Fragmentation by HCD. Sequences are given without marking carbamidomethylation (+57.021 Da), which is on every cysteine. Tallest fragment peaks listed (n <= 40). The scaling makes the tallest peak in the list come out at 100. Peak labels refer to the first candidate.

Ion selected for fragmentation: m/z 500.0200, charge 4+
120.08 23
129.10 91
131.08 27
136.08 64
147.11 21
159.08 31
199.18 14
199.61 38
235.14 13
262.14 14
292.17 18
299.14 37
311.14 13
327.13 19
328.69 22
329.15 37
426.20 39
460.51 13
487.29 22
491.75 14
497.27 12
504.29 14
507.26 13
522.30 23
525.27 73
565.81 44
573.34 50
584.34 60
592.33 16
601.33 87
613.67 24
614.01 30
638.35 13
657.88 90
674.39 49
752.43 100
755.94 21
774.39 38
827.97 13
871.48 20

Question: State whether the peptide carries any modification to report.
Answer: No, nothing to report.

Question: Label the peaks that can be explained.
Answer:
129.10 → y(1)-H2O+
131.08 → a(2)+
136.08 → imm. Y
147.11 → y(1)+
159.08 → b(2)+
235.14 → y(4)-H2O++
262.14 → y(2)+
292.17 → int(YK)
329.15 → int(SPSG)
426.20 → int(PSGSP)
460.51 → y(18)++++
487.29 → y(4)+
504.29 → y(14)+++
522.30 → y(9)++
525.27 → int(PSGSPV)
565.81 → y(10)++
584.34 → y(5)+
592.33 → y(11)-H2O++
601.33 → y(11)++
613.67 → y(18)+++
614.01 → y(18)+++ iso1
638.35 → y(6)-NH3+
657.88 → y(12)++
752.43 → y(7)+
755.94 → y(14)++
827.97 → y(16)++
871.48 → y(17)++

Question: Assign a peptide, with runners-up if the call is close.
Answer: ASPSGSPVLASYKPAPPKDK - probable